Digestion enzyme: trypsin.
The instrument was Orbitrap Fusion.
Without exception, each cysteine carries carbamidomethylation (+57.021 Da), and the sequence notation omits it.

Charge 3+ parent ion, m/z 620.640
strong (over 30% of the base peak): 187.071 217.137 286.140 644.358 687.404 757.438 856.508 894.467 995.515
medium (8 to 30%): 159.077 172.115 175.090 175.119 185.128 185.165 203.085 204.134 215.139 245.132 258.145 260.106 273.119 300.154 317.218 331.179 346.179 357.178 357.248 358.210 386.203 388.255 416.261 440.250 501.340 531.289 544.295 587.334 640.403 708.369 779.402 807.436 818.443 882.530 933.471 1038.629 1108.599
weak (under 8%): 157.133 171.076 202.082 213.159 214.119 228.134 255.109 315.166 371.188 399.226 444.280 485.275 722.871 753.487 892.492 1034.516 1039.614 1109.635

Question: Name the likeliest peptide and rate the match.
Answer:
1. GEVIADGPSTDMGELALGK (prob. 99%)

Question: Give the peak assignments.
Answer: 187.071: b2, 286.140: b3, 687.404: y7, 204.134: y2, 317.218: y3, 159.077: a2, 388.255: y4, 818.443: y8, 933.471: y9, 501.340: y5, 300.154: internal-IAD, 357.178: internal-IADG, 258.145: a3, 399.226: b4, 1034.516: y10
Probable second peptide in the scan: ASNLVLGPMLAR/2 at m/z 621.35, with 175.119: y1, 273.119: b3, 386.203: b4, 485.275: b5, 587.334: y5, 644.358: y6, 757.438: y7, 856.508: y8